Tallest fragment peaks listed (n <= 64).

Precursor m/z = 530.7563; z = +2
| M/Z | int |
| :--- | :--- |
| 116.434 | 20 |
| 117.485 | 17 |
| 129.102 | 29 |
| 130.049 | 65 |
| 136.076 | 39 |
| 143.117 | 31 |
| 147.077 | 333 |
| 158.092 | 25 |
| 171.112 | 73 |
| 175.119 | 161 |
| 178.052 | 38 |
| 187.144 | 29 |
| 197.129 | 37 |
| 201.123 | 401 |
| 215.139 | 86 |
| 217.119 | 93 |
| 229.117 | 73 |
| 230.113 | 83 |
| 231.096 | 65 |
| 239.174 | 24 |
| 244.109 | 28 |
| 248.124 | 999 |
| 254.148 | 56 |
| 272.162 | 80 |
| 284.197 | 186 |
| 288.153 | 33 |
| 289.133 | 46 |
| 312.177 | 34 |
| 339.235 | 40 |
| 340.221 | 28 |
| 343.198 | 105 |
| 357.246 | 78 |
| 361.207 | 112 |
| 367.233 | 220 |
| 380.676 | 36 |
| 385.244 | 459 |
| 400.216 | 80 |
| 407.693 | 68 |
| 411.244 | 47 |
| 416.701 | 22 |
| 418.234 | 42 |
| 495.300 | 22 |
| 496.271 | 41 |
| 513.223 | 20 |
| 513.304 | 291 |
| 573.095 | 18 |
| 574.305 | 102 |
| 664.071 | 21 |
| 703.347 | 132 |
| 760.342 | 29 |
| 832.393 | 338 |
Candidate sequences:
1. DIEEYVHR [confident]
PTMs: none | Backbone bonds with an ion: 6 of 7 | Neutral mass: 1059.498 Da | Peptide ends: one end was not made by the enzyme
Identified fragments:
imm Y 136.08
y1-17 158.09
y1 175.12
a2 201.12
b2 229.12
y2 312.18
y6-18^2 407.69
y3 411.24
y6^2 416.70
y4 574.31
y5 703.35
y6 832.39

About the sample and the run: The sample material stems from Homo sapiens. Sample details: strain: HEK293T; material: cell lysate immunoprecipitate; genotype: overexpression of tagged ZMYND8, ubiquitin and SPOP. Proteolytic enzyme: trypsin. Spectra were acquired on LTQ Orbitrap Elite. Fragment peaks have been charge-reduced to 1+ wherever their charge could be determined.